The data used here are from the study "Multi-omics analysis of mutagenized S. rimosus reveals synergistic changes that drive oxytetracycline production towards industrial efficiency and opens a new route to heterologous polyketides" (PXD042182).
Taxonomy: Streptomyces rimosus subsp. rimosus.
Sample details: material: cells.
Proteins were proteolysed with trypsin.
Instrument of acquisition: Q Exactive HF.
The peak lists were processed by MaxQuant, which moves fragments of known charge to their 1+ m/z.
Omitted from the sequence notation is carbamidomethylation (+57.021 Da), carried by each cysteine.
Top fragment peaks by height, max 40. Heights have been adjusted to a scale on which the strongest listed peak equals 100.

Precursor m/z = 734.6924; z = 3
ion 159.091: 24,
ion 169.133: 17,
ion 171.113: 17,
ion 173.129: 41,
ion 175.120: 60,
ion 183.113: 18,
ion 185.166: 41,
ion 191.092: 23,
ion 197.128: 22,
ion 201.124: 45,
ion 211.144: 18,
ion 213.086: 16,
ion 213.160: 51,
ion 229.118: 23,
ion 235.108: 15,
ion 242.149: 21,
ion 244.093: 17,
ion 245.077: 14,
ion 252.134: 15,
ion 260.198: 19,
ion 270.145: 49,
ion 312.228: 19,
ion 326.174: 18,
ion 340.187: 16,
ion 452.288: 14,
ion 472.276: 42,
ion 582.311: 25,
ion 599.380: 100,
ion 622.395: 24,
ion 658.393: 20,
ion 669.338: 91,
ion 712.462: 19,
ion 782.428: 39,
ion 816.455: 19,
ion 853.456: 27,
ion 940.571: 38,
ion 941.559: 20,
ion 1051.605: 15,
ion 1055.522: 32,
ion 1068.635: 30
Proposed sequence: VLVVEDEESFSDALSYMLR, 90%
PTMs: none
Elemental formula: C97H152N22O34S
Monoisotopic mass: 2201.0562 Da
Precursor mass error: -0.4 ppm
Matched intensity: 34%
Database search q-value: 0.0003
Order not shown by the fragments: V1-L2, V4-F10, S11-D12, Y16-L18
Identified fragments: {"175.120": "y(1)", "185.166": "a(2)", "213.160": "b(2)", "312.228": "b(3)", "326.174": "y(5)-H2O²⁺", "582.311": "y(4)", "669.338": "y(5)", "782.428": "y(6)", "853.456": "y(7)", "1055.522": "y(9)"}